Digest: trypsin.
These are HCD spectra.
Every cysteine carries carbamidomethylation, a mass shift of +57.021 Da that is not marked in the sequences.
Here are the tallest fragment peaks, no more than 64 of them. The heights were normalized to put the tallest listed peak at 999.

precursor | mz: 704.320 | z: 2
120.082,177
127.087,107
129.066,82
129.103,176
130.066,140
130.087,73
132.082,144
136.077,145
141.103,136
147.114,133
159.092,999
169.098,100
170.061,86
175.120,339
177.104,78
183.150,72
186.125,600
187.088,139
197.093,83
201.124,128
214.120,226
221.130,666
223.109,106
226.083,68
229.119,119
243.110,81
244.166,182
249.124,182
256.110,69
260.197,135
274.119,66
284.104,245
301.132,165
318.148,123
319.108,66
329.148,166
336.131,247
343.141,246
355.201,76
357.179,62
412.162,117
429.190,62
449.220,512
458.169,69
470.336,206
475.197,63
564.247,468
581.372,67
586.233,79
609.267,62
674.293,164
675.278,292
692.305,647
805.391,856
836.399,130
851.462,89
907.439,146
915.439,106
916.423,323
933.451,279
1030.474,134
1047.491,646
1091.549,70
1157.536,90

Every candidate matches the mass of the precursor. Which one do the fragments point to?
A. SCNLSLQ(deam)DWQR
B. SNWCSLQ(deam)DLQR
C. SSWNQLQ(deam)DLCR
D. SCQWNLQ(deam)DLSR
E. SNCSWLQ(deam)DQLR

C, namely SSWNQLQ(deam)DLCR.

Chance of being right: 0.99
Interpreted peaks: 159.092: imm W | 175.120: y1 | 201.124: int DL-CO | 229.119: int DL | 243.110: int NQ | 256.110: int SW-H2O | 274.119: int SW | 301.132: int WN | 343.141: b3-H2O | 429.190: int WNQ | 458.169: b4-NH3 | 475.197: b4 | 586.233: b5-NH3 | 674.293: y5-H2O | 675.278: y5-NH3 | 692.305: y5 | 805.391: y6 | 915.439: y7-H2O | 916.423: y7-NH3 | 933.451: y7 | 1030.474: y8-NH3 | 1047.491: y8